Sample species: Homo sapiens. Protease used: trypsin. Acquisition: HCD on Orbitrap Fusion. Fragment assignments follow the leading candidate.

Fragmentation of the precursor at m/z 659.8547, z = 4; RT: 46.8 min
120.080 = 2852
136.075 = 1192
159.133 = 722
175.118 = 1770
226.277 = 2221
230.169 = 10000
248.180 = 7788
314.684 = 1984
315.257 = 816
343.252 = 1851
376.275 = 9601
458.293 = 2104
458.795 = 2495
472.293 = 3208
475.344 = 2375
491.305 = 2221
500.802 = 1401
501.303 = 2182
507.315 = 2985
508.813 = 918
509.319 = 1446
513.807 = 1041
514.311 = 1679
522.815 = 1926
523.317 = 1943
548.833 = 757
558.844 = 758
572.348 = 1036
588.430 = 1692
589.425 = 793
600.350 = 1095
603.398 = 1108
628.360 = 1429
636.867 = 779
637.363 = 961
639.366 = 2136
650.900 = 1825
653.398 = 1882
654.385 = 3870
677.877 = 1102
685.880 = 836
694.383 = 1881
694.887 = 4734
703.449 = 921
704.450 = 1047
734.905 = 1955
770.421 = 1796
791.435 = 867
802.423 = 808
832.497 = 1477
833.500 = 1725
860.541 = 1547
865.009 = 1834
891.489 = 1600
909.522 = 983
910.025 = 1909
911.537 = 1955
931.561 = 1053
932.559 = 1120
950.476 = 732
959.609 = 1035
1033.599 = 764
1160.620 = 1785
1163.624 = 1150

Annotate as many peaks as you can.
y1: 376.275
y2: 507.315
y3: 654.385
y4: 791.435
b1: 343.252
b2: 472.293
b3: 600.350
b10++: 802.423
y3-NH3: 637.363
a1: 315.257
imm. F: 120.080
intact tag: 230.169

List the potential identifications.
(tmt)-LEQM(ox)PSK(tmt)EDAIEHFMK(tmt) (99%)

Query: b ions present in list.
b1, b2, b3 and b10.

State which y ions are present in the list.
y1, y2, y3 and y4.

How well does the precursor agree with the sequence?
By calculation the m/z is 659.8562, which means an error of -2.3 ppm.

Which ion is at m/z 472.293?
The ion observed at m/z 472.293 is b2. It represents the first 2 residues (LE), charge 1+.